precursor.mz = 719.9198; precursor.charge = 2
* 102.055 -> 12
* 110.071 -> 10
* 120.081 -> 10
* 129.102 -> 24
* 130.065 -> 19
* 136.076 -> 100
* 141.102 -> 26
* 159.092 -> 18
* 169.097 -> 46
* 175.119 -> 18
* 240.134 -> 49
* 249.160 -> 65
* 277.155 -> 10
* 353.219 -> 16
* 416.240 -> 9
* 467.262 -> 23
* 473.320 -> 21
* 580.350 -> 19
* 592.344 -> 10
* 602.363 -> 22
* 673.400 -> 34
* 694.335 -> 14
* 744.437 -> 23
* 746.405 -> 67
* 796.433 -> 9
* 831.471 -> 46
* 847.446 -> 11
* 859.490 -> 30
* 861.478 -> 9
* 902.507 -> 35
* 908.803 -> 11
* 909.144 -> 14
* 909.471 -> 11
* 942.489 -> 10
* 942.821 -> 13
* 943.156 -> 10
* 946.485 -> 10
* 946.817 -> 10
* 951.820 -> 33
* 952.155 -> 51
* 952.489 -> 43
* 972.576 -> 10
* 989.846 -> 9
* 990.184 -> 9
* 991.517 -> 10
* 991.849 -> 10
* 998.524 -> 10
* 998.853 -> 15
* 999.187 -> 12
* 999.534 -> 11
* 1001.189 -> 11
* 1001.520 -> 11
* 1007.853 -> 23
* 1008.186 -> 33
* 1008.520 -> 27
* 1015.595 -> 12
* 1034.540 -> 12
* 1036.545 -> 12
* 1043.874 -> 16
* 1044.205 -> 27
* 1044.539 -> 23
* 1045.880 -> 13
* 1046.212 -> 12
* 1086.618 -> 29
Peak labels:
y8	746.405
b3	240.134
b2	169.097
y9	859.490
y11	1086.618
a2	141.102
y1-H2O	129.102
b5	467.262
b6	580.350
b4	353.219
y10	972.576
Peptide candidates: {"[Delta:H(2)C(2)]-AAAINIIPTTTGAAK": "40%"}
Neutral mass: 1437.825 Da

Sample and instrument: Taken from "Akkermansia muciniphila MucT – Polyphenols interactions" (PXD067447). Organism of origin: Akkermansia muciniphila ATCC BAA-835. Recorded for this sample: strain: MucT (ATCC BAA-835); material: cells; medium: basal medium; treatment: vehicle control; time: 21 h. Proteins were subjected to digestion with trypsin. Spectra from Orbitrap Exploris 480, fragmentation method HCD.